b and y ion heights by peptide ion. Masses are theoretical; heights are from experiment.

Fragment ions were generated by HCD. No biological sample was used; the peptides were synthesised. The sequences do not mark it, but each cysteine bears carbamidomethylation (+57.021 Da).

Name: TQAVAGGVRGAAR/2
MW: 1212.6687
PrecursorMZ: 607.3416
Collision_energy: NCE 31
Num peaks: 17
175.119 61 y1
230.114 76 b2
301.151 100 b3
343.706 4 y7^2
372.217 20 y8^2
374.215 15 y4
400.219 18 b4
457.270 8 y10^2
492.789 15 y11^2
556.818 12 y12^2
743.427 13 y8
814.464 26 y9
840.469 6 b9
897.490 13 b10
913.533 7 y10
984.570 18 y11
1039.564 52 b12

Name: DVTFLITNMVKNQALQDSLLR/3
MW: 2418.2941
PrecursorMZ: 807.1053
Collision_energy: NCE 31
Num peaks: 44
175.119 39 y1
215.103 73 b2
288.203 17 y2
316.150 78 b3
366.206 5 y6^2
401.287 11 y3
422.748 3 y7^2
463.219 35 b4
488.319 79 y4
576.303 45 b5
603.346 57 y5
631.844 1 b11^2
643.365 31 y11^2
688.866 6 b12^2
689.387 18 b6
692.899 18 y12^2
731.405 95 y6
752.895 8 b13^2
758.419 13 y13^2
788.414 8 b14^2
790.435 13 b7
815.441 23 y14^2
844.489 100 y7
865.965 78 y15^2
904.477 4 b8
915.526 71 y8
922.507 76 y16^2
966.498 2 b17^2
979.049 50 y17^2
1035.518 11 b9
1043.584 27 y9
1052.583 26 y18^2
1103.107 27 y19^2
1134.586 6 b10
1157.627 60 y10
1262.681 1 b11
1285.722 39 y11
1376.724 3 b12
1384.791 14 y12
1504.783 2 b13
1515.831 4 y13
1575.820 2 b14
1629.874 3 y14
1730.922 4 y15

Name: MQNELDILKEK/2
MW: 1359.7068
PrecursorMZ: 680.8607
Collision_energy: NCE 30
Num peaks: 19
147.113 34 y1
260.106 66 b2
276.155 18 y2
374.149 12 b3
404.250 22 y3
503.192 15 b4
517.334 20 y4
551.311 10 y9^2
615.340 18 y10^2
616.276 3 b5
630.419 19 y5
731.303 10 b6
745.445 28 y6
858.529 36 y7
987.572 20 y8
1085.566 6 b9
1101.615 100 y9
1214.609 6 b10
1229.674 4 y10

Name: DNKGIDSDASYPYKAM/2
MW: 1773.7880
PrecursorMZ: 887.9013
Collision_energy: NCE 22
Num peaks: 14
349.190 33 y3
528.278 33 b5
609.307 100 y5
643.305 33 b6
773.366 33 y14^2
777.857 17 b14^2
813.376 100 b15^2
830.388 100 y15^2
845.364 17 b8
930.439 17 y8
1132.498 33 y10
1166.496 50 b11
1247.525 17 y11
1417.630 17 y13

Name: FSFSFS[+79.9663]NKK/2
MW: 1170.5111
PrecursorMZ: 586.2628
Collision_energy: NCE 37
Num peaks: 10
147.113 22 y1
235.108 100 b2
275.208 15 y2
382.176 3 b3
389.251 34 y3
469.213 5 y7^2
556.249 6 y4
790.349 11 y6
937.418 7 y7
1024.450 4 y8

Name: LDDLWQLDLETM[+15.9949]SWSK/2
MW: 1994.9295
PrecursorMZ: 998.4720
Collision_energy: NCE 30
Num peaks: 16
147.113 7 y1
229.118 8 b2
234.145 13 y2
344.145 100 b3
457.229 27 b4
507.256 19 y4
643.309 28 b5
654.292 8 y5
755.339 22 y6
771.367 18 b6
884.382 28 y7
997.466 21 y8
1112.493 60 y9
1225.577 69 y10
1353.635 41 y11
1539.715 19 y12

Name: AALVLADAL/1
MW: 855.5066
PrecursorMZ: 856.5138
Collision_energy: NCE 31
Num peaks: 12
143.081 3 b2
203.139 4 y2
256.166 100 b3
318.166 4 y3
355.234 88 b4
389.203 2 y4
468.318 27 b5
502.287 7 y5
539.355 10 b6
601.356 1 y6
654.382 12 b7
725.419 3 b8

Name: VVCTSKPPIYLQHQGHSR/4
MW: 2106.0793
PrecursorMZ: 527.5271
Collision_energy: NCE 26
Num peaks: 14
199.144 12 b2
359.175 3 b3
361.178 3 y6^2
456.231 3 y4
478.253 12 y12^3
549.962 1 y14^3
563.281 5 y9^2
583.645 14 y15^3
636.988 100 y16^3
668.349 7 y11^2
670.011 13 y17^3
716.876 24 y12^2
721.349 3 y6
824.439 3 y14^2

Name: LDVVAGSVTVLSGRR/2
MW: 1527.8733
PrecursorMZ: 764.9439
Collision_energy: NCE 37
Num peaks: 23
175.119 26 y1
229.118 39 b2
328.187 60 b3
388.242 3 y3
427.255 8 b4
475.274 6 y4
487.791 3 y9^2
498.292 3 b5
516.301 8 y10^2
551.820 14 y11^2
588.358 6 y5
601.354 17 y12^2
650.888 100 y13^2
687.426 4 y6
708.402 9 y14^2
788.474 9 y7
887.542 5 y8
974.574 5 y9
1031.596 20 y10
1102.633 21 y11
1141.646 1 b12
1201.701 6 y12
1354.769 3 b14

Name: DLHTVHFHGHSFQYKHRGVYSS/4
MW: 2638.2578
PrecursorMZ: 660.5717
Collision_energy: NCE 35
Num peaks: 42
106.050 69 y1
193.082 57 y2
229.118 34 b2
352.180 8 b6^2
356.145 9 y3
366.177 100 b3
403.201 18 y7^2
467.225 31 b4
512.235 8 y5
515.245 10 b13^3
522.754 10 b9^2
548.780 14 y9^2
566.293 20 b5
591.284 24 b10^2
597.289 22 y15^3
612.297 7 b15^3
612.810 15 y10^2
634.800 21 b11^2
646.312 14 y16^3
668.336 30 y6
686.344 28 y11^2
691.998 23 y17^3
703.352 31 b6
708.334 16 b12^2
725.021 9 y18^3
729.024 7 b18^3
729.860 17 y12^2
758.703 37 y19^3
762.047 8 b19^3
772.363 18 b13^2
798.389 35 y13^2
804.390 22 y20^3
805.395 86 y7
816.402 10 b20^3
826.900 43 y14^2
845.412 10 b21^3
850.421 18 b7
895.430 39 y15^2
933.490 28 y8
968.964 23 y16^2
1037.493 10 y17^2
1096.553 24 y9

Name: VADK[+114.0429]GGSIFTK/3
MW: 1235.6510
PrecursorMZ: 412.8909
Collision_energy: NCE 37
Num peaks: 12
147.113 53 y1
171.113 22 b2
248.160 79 y2
286.140 2 b3
395.229 69 y3
476.267 2 y8^2
508.313 12 y4
528.278 4 b4
595.345 10 y5
652.366 23 y6
709.388 100 y7
951.526 2 y8